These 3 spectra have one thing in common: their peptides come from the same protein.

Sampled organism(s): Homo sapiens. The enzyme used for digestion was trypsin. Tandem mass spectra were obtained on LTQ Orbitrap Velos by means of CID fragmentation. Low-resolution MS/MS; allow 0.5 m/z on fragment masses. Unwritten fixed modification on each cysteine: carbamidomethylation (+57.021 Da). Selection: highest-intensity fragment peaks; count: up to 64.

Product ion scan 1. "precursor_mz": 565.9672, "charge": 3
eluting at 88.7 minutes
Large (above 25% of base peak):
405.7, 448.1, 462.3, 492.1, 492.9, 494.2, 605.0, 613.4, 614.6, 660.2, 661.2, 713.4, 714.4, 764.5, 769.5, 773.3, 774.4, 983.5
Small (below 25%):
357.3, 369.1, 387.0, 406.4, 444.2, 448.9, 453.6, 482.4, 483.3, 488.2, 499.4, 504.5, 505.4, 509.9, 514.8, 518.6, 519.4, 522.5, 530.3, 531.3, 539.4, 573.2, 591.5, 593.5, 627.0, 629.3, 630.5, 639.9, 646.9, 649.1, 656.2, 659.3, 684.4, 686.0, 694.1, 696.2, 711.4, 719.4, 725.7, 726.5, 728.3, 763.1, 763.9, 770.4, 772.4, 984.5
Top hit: FK[Label:13C(6)15N(2)]GFPQPILSEDGSR[Label:13C(6)15N(4)]
Probability correct: 99%
Peaks accounted for:
- b6++, 357.3
- b7++, 405.7
- y4, 444.2
- b8++, 462.3
- b4, 488.2
- y9++, 492.1
- y5, 573.2
- y11++, 605.0
- b11++, 627.0
- y6, 660.2
- y6 13C, 661.2
- b12++, 684.4
- b6, 713.4
- b6 13C, 714.4
- y7, 773.3
- y7 13C, 774.4
- y9, 983.5
- y9 13C, 984.5

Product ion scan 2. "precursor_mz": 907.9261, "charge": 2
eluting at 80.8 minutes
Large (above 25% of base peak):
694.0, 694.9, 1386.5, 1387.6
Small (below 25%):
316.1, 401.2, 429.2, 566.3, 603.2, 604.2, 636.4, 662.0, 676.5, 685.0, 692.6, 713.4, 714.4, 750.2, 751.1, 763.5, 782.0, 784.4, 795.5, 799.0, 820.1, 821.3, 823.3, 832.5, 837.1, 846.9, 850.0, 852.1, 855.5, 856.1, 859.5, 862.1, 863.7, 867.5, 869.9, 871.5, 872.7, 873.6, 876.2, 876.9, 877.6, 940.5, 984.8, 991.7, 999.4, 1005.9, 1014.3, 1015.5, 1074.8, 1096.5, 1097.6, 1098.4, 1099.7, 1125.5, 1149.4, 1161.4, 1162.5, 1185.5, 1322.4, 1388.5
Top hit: AEDIPQM[Oxidation]DDAFSQTVK[Label:2H(4)]
Probability correct: 99%
Peaks accounted for:
- b3, 316.1
- a4, 401.2
- b4, 429.2
- y5, 566.3
- y12++, 694.0
- y6, 713.4
- y7, 784.4
- y10, 1161.4
- y10 13C, 1162.5
- y12, 1386.5
- y12 13C, 1387.6

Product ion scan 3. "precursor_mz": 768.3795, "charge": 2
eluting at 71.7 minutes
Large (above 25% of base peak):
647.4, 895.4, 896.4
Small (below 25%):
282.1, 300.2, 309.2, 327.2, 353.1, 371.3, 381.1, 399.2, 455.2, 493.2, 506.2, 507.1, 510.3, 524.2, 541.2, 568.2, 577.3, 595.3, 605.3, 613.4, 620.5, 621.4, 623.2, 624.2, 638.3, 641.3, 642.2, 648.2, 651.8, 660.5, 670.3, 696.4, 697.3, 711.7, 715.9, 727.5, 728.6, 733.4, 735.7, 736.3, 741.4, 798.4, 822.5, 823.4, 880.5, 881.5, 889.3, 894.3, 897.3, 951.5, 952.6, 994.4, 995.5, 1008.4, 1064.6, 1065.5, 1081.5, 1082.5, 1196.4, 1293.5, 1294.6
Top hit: ELPDSVPQECTVR[Label:13C(6)]
Probability correct: 99%
Peaks accounted for:
- y3, 381.1
- b4, 455.2
- y4, 541.2
- b6-H2O, 623.2
- b6-H2O 13C, 624.2
- y11-H2O++, 638.3
- b6, 641.3
- b6 13C, 642.2
- y11++, 647.4
- y6, 798.4
- y7, 895.4
- y7 13C, 896.4
- y8, 994.4
- y9-NH3, 1064.6
- y9-NH3 13C, 1065.5
- y9, 1081.5
- y9 13C, 1082.5
- y11, 1293.5
- y11 13C, 1294.6

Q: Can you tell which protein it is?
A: Myoferlin (MYOF, Q9NZM1).